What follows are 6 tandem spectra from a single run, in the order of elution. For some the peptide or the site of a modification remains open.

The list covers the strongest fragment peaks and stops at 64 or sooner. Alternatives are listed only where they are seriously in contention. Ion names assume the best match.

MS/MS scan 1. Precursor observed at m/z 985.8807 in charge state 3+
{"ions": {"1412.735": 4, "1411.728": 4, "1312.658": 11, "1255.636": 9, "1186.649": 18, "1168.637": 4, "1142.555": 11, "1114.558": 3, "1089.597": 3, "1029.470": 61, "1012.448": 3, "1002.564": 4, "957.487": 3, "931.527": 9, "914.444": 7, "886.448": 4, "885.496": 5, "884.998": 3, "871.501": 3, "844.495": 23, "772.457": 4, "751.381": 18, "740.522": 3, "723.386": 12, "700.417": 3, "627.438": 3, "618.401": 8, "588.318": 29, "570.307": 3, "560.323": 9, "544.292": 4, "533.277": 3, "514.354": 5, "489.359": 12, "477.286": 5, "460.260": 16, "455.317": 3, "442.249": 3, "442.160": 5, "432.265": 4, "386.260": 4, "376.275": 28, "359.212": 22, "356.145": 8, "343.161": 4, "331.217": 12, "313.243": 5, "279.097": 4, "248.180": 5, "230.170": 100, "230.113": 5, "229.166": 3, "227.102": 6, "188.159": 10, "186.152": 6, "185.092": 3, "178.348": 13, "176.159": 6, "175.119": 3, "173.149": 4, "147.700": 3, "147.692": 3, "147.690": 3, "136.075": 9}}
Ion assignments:
  376.275 y1 +K(+229.16)
  489.359 y2 +I
  618.401 y3 +E
  844.495 y5 +PE
  931.527 y6 +S
  1002.564 y7 +A
  1089.597 y8 +S
  1186.649 y9 +P
  772.457 y10^2 +K(+229.16)
  359.212 b1 +(+229.16)-E
  460.260 b2 +T
  588.318 b3 +Q
  751.381 b4 +Y
  914.444 b5 +Y
  1029.470 b6 +D
  1142.555 b7 +I
  1255.636 b8 +L
  1312.658 b9 +G
  1411.728 b10 +V
  884.998 b11^2 +K(+229.16)
  1168.637 y9-H2O
  442.249 b2-H2O
  570.307 b3-H2O
  1012.448 b6-NH3
  331.217 a1
  432.265 a2
  560.323 a3
  723.386 a4
  886.448 a5
  1114.558 a7
  185.092 int(PS)
  227.102 int(PE)
  230.113 int(TQ)
  279.097 int(YD)
  343.161 int(PSAS)
  356.145 int(PEE)
  442.160 int(YYD)
  455.317 int(K(+229.16)P)
  514.354 int(GVK(+229.16))
  627.438 int(LGVK(+229.16))
  136.075 Imm-Y
  230.170 intact tag
  885.496 b11^2 isotope
  1412.735 b10 isotope
Proposed peptide: (+229.16)-ETQYYDILGVK(+229.16)PSASPEEIK(+229.16) as its M+1 isotope
Confidence: 0.99
Modified residues: a TMT 6/10/11-plex tag on the N-terminus, a TMT 6/10/11-plex tag on K11 and a TMT 6/10/11-plex tag on K20; Matched intensity: 85%; Order taken from the database: P16-E17

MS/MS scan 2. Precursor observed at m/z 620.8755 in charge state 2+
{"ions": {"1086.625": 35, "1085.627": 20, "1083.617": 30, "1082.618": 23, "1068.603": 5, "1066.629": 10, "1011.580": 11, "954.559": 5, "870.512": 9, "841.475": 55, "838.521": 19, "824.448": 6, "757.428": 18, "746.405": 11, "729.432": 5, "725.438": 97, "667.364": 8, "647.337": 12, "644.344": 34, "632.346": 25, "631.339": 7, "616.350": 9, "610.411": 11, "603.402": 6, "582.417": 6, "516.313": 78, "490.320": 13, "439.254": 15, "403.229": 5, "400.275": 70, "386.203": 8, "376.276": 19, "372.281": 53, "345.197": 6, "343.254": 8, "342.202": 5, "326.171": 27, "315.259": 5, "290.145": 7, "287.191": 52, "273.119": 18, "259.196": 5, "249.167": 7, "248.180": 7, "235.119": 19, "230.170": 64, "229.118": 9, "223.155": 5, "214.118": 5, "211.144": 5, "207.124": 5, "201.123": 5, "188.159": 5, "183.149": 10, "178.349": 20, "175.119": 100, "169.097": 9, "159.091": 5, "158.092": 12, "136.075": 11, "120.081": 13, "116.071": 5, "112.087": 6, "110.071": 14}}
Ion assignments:
  175.119 y1 +R
  290.145 y2 +D
  403.229 y3 +L
  516.313 y4 +L
  631.339 y5 +D
  841.475 y7 +PL
  954.559 y8 +I
  287.191 b1 +(+229.16)-G
  400.275 b2 +I
  610.411 b4 +PL
  725.438 b5 +D
  838.521 b6 +L
  1066.629 b8 +LD
  158.092 y1-NH3
  273.119 y2-NH3
  386.203 y3-NH3
  824.448 y7-NH3
  259.196 a1
  372.281 a2
  582.417 a4
  183.149 int(IP-CO)
  201.123 int(LD-CO)
  211.144 int(IP)
  229.118 int(LD)
  326.171 int(PLD)
  342.202 int(LDL)
  439.254 int(IPLD)
  667.364 int(PLDLLD)
  112.087 Imm-R-NH3
  230.170 intact tag
Proposed peptide: (+229.16)-GIPLDLLDR
Confidence: 0.65
Other candidates: (+229.16)-GIPIDLLDR (0.30)

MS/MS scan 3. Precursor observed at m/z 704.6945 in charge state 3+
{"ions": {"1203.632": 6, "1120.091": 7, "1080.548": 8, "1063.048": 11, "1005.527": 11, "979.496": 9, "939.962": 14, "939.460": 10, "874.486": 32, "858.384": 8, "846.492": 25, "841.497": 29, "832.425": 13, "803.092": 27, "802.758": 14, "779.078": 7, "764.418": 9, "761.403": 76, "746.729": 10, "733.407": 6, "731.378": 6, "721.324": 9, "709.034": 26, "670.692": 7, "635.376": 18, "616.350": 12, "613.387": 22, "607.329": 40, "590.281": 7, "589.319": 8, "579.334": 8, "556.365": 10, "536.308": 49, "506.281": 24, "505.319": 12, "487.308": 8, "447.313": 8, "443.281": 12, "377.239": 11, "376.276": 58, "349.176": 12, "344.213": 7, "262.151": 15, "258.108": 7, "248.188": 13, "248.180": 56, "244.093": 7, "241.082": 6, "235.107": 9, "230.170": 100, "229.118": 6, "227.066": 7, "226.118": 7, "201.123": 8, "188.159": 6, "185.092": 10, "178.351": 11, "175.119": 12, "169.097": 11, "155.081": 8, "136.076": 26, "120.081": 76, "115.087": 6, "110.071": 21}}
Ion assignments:
  376.276 y1 +K(+229.16)
  505.319 y2 +E
  731.378 y4 +N(-17.03)E
  832.425 y5 +T
  979.496 y6 +F
  377.239 b1 +(+229.16)-F
  506.281 b2 +E
  607.329 b3 +T
  761.403 b5 +PG
  874.486 b6 +I
  1005.527 b7 +M
  487.308 y2-H2O
  616.350 y3-H2O
  589.319 b3-H2O
  579.334 a3
  733.407 a5
  846.492 a6
  120.081 Imm-F
  230.170 intact tag
Proposed peptide: (+229.16)-FETPGIMQFTN(-17.03)EEK(+229.16)
Confidence: 0.75

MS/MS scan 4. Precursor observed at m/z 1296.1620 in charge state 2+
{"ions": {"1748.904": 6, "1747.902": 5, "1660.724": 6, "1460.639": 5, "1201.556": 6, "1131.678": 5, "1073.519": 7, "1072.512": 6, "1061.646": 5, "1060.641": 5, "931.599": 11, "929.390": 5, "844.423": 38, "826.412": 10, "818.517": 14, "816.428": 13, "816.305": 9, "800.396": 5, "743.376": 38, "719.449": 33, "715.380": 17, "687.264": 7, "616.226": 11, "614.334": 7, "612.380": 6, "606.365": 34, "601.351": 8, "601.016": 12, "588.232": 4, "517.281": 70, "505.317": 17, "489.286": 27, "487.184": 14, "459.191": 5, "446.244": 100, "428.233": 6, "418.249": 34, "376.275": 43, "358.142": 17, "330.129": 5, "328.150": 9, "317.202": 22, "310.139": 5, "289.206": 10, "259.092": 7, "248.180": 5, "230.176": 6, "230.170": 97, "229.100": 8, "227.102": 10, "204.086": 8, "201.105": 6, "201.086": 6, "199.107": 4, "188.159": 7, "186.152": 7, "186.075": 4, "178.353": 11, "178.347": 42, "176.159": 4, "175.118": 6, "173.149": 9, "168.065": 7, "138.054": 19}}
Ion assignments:
  376.275 y1 +K(+229.16)
  505.317 y2 +E
  606.365 y3 +T
  719.449 y4 +L
  818.517 y5 +V
  931.599 y6 +L
  1060.641 y7 +E
  1131.678 y8 +A
  317.202 b1 +(+229.16)-S
  446.244 b2 +E
  517.281 b3 +A
  614.334 b4 +P
  743.376 b5 +E
  844.423 b6 +T
  1072.512 b8 +PM
  1201.556 b9 +E
  816.428 y12-H2O^2
  428.233 b2-H2O
  826.412 b6-H2O
  289.206 a1
  418.249 a2
  489.286 a3
  715.380 a5
  199.107 int(TP)
  201.086 int(EA)
  201.105 int(PM-CO)
  227.102 int(PE)
  229.100 int(PM)
  259.092 int(EE)
  310.139 int(PET-H2O)
  328.150 int(PET)
  330.129 int(EEA)
  358.142 int(PME)
  459.191 int(ETPM)
  487.184 int(PMEE)
  616.226 int(PMEEE)
  687.264 int(PMEEEA)
  230.170 intact tag
  1061.646 y7 isotope
  1073.519 b8 isotope
Proposed peptide: (+229.16)-SEAPETPMEEEAELVLTEK(+229.16) as its M+1 isotope
Confidence: 0.99
Modified residues: a TMT 6/10/11-plex tag on the N-terminus and a TMT 6/10/11-plex tag on K19; Matched intensity: 79%; Order taken from the database: P7-M8

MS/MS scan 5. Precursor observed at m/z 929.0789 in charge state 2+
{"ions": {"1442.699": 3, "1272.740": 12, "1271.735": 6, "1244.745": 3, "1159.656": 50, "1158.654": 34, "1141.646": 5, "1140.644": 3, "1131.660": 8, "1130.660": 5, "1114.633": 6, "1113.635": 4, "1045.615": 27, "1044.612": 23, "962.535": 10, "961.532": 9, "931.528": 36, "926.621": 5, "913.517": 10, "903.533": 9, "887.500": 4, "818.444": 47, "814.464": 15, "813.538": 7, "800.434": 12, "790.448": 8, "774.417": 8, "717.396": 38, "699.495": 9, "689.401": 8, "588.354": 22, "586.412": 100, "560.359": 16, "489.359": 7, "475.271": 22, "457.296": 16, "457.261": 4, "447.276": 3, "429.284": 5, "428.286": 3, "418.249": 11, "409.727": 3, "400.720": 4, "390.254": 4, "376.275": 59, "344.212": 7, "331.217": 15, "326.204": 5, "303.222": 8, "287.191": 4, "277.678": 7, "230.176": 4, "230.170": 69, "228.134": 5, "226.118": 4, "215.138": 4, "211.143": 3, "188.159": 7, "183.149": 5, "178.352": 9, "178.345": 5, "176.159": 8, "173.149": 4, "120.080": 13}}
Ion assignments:
  376.275 y1 +K(+229.16)
  489.359 y2 +I
  586.412 y3 +P
  699.495 y4 +I
  813.538 y5 +N
  926.621 y6 +L
  331.217 b1 +(+229.16)-T
  418.249 b2 +S
  475.271 b3 +G
  588.354 b4 +L
  717.396 b5 +E
  818.444 b6 +T
  931.528 b7 +L
  1044.612 b8 +L
  1158.654 b9 +N
  1271.735 b10 +I
  457.261 b3-H2O
  800.434 b6-H2O
  913.517 b7-H2O
  1140.644 b9-H2O
  303.222 a1
  390.254 a2
  447.276 a3
  560.359 a4
  689.401 a5
  790.448 a6
  903.533 a7
  1130.660 a9
  183.149 int(IP-CO)
  211.143 int(IP)
  215.138 int(TL)
  228.134 int(LN)
  230.170 intact tag
  1045.615 b8 isotope
Proposed peptide: (+229.16)-TSGLETLLNIPIK(+229.16)
Confidence: 0.99
Modified residues: a TMT 6/10/11-plex tag on the N-terminus and a TMT 6/10/11-plex tag on K13; Matched intensity: 72%; Termini: one end was not made by the enzyme; Order taken from the database: none

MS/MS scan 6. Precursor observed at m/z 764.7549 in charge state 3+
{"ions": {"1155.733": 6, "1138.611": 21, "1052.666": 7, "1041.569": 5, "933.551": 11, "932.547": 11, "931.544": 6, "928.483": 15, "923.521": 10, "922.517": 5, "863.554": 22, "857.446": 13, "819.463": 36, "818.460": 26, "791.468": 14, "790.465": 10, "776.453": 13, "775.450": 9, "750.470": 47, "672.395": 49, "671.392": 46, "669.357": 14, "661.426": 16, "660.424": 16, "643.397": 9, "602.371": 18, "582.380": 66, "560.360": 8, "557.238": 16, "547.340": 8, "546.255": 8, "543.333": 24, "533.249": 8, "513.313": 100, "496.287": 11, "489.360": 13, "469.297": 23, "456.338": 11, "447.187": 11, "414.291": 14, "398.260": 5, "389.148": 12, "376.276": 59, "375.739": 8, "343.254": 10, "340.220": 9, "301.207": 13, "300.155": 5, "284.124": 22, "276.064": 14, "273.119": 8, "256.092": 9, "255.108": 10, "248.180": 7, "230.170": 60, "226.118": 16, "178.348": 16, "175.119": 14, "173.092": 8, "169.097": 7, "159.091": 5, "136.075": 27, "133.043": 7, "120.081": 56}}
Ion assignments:
  175.119 y1 +R
  513.313 y4 +PQI
  857.446 y8
  928.483 y9 +A
  1041.569 y10 +L
  398.260 b2 +(+229.16)-PA
  469.297 b3 +A
  582.380 b4 +L
  750.470 b6 +PA
  863.554 b7 +L
  1138.611 b9 +C(+57.02)D
  496.287 y4-NH3
  661.426 b5-H2O
  284.124 int(ADP)
  389.148 int(LC(+57.02)D)
  557.238 int(PALC(+57.02)D)
  133.043 Imm-C(cam)
  230.170 intact tag
Proposed peptide: (+229.16)-PAALPALC(+57.02)DLLASAADPQIR
Confidence: 0.99
Modified residues: a TMT 6/10/11-plex tag on the N-terminus and carbamidomethylation on C8; Matched intensity: 40%; Termini: one end was not made by the enzyme; Order taken from the database: P1-A2, P5-A6, C8-D9, S13-D16, P17-I19

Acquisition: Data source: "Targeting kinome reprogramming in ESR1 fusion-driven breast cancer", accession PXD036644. The study's record names Homo sapiens and Mus musculus. The study profiles proteome, phosphoproteome and enriched kinome of estrogen receptor-positive breast cancer patient-derived xenograft tumors, including ESR1 fusion-driven models, to find kinase reprogramming that could be targeted. Tumors were compared in multiplexed TMT experiments with deep fractionation and by targeted kinobead assays. Recorded for this sample: material: patient-derived xenograft tumor; clinical group: ER-positive breast cancer; fraction: 04. The digest was prepared with trypsin. The instrument in this experiment was LTQ Orbitrap; ions were fragmented by HCD.